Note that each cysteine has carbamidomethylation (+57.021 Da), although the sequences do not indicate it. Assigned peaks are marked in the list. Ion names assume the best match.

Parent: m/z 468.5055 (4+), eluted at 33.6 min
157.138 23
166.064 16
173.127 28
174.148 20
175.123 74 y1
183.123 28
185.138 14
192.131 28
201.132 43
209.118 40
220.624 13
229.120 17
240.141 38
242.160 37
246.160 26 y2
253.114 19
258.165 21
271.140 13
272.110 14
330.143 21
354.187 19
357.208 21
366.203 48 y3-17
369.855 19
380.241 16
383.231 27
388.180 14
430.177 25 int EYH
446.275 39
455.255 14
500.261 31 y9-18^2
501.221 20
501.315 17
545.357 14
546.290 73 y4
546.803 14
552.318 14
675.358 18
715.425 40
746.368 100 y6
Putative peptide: LQALKEGGGASLAEYHAR
Probability correct: 0.60
Precursor neutral mass: 1869.993 Da

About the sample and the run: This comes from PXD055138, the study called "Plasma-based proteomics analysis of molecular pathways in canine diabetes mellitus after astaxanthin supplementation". The sample under study is from Canis lupus familiaris. The protease here was trypsin.